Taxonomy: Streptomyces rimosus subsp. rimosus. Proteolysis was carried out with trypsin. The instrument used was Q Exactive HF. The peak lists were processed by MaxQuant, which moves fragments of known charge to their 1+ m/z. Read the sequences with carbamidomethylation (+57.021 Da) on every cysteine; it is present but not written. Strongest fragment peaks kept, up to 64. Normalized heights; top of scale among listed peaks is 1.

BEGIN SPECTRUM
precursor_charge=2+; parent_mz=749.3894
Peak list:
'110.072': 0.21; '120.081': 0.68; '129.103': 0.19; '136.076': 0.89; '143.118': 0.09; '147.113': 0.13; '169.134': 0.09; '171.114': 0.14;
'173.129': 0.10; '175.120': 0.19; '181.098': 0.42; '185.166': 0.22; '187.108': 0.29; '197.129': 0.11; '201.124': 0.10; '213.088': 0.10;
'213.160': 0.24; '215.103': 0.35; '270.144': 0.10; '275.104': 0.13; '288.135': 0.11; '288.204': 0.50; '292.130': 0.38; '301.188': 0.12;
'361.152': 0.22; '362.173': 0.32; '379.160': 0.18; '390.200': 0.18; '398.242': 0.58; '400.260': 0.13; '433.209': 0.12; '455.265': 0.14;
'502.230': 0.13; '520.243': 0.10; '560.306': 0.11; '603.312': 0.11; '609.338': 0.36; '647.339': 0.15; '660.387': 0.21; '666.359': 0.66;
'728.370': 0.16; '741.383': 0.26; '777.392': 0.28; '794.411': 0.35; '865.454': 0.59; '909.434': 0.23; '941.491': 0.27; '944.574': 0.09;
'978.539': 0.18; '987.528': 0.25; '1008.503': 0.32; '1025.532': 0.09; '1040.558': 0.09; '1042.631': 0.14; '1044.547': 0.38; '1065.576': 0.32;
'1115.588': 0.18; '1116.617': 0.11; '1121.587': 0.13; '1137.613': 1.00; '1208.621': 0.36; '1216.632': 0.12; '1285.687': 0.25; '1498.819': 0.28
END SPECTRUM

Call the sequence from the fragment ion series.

Taking the precursor at m/z 749.3894 with its charge of 2+, we get a neutral mass of 1496.764 Da.

Series: y; read from: C-terminus; start: water plus a proton (19.018):
y1 147.113: +128.095 = K
y3 301.188: +154.075 = perhaps G + P (order unknown)
y4 398.242: +97.054 = P
y5 455.265: +57.023 = G
y7 609.338: +154.073 = perhaps G + P (order unknown)
y8 666.359: +57.021 = G
y9 794.411: +128.052 = Q
y10 865.454: +71.043 = A
y11 978.539: +113.085 = L/I
y12 1065.576: +87.037 = S
Between the last y ion and the whole peptide (MH+): 432.20 = a gap, not read here

b ions in order from the N-terminus, measured from a proton (1.007):
b2 215.103: +214.096 = perhaps D + V (order unknown)
b3 362.173: +147.070 = F
b4 433.209: +71.036 = A
b5 520.243: +87.034 = S

Result: <214.096>FASLAQG<154.073>GP<154.075>K, incomplete where a mass is shown. I and L are not distinguished.

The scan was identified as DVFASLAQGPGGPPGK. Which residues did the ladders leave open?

The gap of 214.096 is DV, calculated 214.095.
The gap of 154.073 is PG, calculated 154.074.
The gap of 154.075 is PG, calculated 154.074.
Total: 1496.762 Da calculated, 1496.764 Da from the precursor.

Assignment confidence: 0.99
Labelled peaks: F immonium at 120.081; y8 at 666.359; y10 at 865.454; y4 at 398.242; y7 at 609.338; y9 at 794.411; b2 at 215.103; b3 at 362.173; y12 at 1065.576; a2 at 187.108; y9-NH3 at 777.392; y1-H2O at 129.103; y11 at 978.539; y5 at 455.265; b5-H2O at 502.230; y1 at 147.113; b4 at 433.209; y3 at 301.188; b5 at 520.243